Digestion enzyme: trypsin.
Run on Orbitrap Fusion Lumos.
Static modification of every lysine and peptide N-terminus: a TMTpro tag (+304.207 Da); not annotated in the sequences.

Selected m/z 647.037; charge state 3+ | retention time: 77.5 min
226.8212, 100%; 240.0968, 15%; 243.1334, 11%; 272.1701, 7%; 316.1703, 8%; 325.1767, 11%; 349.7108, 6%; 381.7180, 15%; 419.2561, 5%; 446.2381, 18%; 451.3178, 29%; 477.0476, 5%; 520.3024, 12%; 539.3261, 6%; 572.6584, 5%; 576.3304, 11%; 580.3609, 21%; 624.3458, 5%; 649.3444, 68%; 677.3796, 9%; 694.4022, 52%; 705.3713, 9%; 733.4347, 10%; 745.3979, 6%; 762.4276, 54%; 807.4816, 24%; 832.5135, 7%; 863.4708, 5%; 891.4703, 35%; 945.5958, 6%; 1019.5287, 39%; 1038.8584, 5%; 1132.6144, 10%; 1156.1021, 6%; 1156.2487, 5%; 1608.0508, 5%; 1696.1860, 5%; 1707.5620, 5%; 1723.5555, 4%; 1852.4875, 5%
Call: NTELEQLINEK
Chance of being right: 99%
Also possible: none in contention
Calculated monoisotopic mass: 1938.0919 Da
Precursor neutral mass: 1938.089 Da
Ion assignments:
| m/z | ion |
|---|---|
| 451.3178 | y1 |
| 580.3609 | y2 |
| 694.4022 | y3 |
| 807.4816 | y4 |
| 419.2561 | b1 |
| 520.3024 | b2 |
| 649.3444 | b3 |
| 762.4276 | b4 |
| 891.4703 | b5 |
| 1019.5287 | b6 |
| 1132.6144 | b7 |
| 677.3796 | y3-NH3 |
| 745.3979 | b4-NH3 |
| 863.4708 | a5 |
| 243.1334 | internal EL |